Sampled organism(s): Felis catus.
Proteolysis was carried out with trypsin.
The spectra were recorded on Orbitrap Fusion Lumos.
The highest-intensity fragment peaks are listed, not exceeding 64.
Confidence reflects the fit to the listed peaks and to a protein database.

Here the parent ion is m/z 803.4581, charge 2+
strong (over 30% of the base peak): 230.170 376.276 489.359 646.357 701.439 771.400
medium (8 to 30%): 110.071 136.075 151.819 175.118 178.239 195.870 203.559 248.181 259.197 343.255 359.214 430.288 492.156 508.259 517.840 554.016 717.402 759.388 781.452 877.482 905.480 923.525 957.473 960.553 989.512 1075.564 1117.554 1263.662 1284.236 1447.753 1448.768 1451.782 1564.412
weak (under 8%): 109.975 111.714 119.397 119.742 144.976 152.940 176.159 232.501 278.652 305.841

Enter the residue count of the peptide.
The peptide has 11 residues.

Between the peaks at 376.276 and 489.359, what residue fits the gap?
Observed 113.083, residue mass 113.084, matched to leucine or isoleucine (L/I).

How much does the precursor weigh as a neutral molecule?
By the relation M = (m/z − 1.00728) × 2, M is 1604.902 Da.

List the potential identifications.
(tmt)-LSTN(deam)ASTPDLK(tmt)
Match probability: 0.99

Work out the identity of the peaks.
376.276 y1, 489.359 y2, 701.439 y4, 960.553 y7, 1263.662 y10, 343.255 b1, 430.288 b2, 646.357 b4, 717.402 b5, 905.480 b7, 1117.554 b9, 877.482 a7, 230.170 cleaved tag